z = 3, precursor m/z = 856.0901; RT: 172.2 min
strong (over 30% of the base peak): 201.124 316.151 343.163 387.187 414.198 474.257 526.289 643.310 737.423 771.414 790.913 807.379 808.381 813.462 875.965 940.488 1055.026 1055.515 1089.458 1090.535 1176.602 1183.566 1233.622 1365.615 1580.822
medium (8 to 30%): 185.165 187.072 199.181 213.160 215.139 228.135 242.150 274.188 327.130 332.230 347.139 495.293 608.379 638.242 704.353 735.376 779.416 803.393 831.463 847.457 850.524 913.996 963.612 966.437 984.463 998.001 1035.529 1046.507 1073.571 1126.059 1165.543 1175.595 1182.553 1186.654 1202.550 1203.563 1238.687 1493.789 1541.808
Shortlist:
1. SIDAANDEGISSEDQALLELYK[Carbamidomethyl]K | moderate, 65%
2. SIDAANDEGISSEDQALLELYKK[Carbamidomethyl] | very low, 10%
3. another sequence or form | very low, 25%
The doubt is over which residue is modified.
Neutral mass: 2565.248 Da
Peak labels for the leading candidate: y2 = 332.230; y3 = 495.293; y4 = 608.379; y5 = 737.423; y12 = 1493.789; y13 = 1580.822; y13++ = 790.913; y14++ = 847.457; y15++ = 875.965; y16++ = 940.488; y17++ = 998.001; y18++ = 1055.026; y19++ = 1090.535; y20++ = 1126.059; y21++ = 1183.566; b2 = 201.124; b3 = 316.151; b4 = 387.187; y18-NH3++ = 1046.507

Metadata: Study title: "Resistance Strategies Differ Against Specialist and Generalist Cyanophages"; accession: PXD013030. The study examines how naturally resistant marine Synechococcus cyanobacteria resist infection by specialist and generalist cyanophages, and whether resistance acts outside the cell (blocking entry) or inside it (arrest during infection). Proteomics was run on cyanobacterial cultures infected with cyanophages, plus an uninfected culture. Recorded for this sample: organism: Synechococcus; treatment: cyanophage infection. Enzyme: trypsin. Recorded with HCD fragmentation (instrument: Q Exactive).